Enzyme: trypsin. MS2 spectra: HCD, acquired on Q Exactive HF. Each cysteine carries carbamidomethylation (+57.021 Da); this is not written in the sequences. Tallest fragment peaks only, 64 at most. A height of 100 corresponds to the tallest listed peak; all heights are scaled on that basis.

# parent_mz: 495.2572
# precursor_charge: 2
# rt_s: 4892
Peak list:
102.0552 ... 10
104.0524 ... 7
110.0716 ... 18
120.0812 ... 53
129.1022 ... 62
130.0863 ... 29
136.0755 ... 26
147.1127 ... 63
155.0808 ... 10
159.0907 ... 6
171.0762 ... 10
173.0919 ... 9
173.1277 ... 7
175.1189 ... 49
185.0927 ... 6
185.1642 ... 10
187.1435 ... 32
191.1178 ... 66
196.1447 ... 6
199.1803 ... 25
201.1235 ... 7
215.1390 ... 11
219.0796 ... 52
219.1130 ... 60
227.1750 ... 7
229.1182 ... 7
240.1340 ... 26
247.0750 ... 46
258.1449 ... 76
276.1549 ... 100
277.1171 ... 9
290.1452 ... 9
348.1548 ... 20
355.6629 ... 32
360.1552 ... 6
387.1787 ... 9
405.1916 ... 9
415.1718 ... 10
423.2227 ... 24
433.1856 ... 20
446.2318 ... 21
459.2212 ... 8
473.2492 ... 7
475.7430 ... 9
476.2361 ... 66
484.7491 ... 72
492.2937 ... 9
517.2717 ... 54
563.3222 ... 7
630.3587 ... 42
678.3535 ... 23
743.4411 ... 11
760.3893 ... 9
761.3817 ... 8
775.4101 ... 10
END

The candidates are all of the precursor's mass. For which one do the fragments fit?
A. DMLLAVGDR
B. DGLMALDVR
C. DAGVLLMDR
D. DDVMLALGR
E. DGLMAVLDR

Select A (DMLLAVGDR).

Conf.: 99%
Fragment annotation:
104.0524: immonium M
175.1189: y1
219.0796: a2
247.0750: b2
290.1452: y2
360.1552: b3
446.2318: y4
473.2492: b4
517.2717: y5
630.3587: y6
743.4411: y7